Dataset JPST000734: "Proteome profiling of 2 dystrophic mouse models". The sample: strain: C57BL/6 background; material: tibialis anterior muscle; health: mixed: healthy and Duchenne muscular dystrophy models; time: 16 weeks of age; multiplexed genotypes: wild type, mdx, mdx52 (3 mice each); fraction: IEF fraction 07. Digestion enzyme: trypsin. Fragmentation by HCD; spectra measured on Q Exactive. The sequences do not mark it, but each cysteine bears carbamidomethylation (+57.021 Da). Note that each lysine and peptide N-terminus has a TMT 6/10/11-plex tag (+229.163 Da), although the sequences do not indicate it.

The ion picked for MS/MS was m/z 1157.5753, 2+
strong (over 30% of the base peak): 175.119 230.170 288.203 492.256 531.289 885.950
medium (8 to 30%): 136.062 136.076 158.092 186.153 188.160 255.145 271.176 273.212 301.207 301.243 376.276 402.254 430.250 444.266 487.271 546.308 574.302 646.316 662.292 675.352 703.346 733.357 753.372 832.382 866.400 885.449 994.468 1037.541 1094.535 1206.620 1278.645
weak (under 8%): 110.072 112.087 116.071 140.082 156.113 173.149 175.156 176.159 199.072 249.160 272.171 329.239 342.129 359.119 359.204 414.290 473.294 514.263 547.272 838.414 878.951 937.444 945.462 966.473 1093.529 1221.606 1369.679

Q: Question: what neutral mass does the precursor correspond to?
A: Neutral mass = 2 × (m/z − 1.00728) = 2313.136 Da.

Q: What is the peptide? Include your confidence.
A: AEGSEYQVLYIADDNEIR 0.99

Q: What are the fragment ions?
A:
- 230.170: tag ion
- 175.119: y(1)
- 288.203: y(2)
- 531.289: y(4)
- 646.316: y(5)
- 703.346: b(5)
- 301.207: b(1)
- 994.468: b(7)
- 430.250: b(2)
- 136.076: immonium Y
- 273.212: a(1)
- 158.092: y(1)-NH3
- 675.352: a(5)
- 574.302: b(4)
- 1206.620: b(9)
- 402.254: a(2)
- 832.382: y(7)
- 1094.535: b(8) isotope
- 487.271: b(3)
- 271.176: y(2)-NH3
- 546.308: a(4)
- 1093.529: b(8)
- 112.087: immonium R-NH3
- 514.263: y(4)-NH3
- 1221.606: y(10)
- 359.119: int(DNE)
- 945.462: y(8)
- 966.473: a(7)
- 1369.679: b(10)

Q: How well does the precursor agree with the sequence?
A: The calculated m/z equals 1157.5737; accordingly, the error equals +1.4 ppm.

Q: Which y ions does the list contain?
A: y1, y2, y4, y5, y7, y8 and y10.